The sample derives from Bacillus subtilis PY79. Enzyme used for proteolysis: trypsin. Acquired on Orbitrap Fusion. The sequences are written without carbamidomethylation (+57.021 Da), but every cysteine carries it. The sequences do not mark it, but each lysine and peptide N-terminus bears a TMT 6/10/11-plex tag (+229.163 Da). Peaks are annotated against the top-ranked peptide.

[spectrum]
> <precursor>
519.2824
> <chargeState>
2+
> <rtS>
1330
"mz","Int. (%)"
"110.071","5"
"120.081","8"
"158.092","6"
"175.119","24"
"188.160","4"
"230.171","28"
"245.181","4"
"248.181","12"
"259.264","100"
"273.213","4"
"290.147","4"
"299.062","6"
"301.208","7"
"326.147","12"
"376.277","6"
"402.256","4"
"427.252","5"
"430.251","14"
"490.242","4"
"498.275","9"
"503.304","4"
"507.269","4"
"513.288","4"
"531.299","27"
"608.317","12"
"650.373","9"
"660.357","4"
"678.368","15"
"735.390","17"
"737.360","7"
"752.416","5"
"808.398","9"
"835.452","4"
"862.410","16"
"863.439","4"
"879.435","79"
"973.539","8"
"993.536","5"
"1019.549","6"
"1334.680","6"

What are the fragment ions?
120.081 -> imm(F) | 158.092 -> y1-NH3+ | 175.119 -> y1+ | 230.171 -> tag ion | 273.213 -> a1+ | 301.208 -> b1+ | 402.256 -> a2+ | 430.251 -> b2+ | 490.242 -> y4-NH3+ | 503.304 -> a3+ | 507.269 -> y4+ | 513.288 -> b3-H2O+ | 531.299 -> b3+ | 608.317 -> y5+ | 650.373 -> a4+ | 660.357 -> b4-H2O+ | 678.368 -> b4+ | 735.390 -> b5+ | 737.360 -> y6+

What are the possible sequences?
AETFGQR
Chance of being right: 99%

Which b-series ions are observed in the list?
b1, b2, b3, b4 and b5.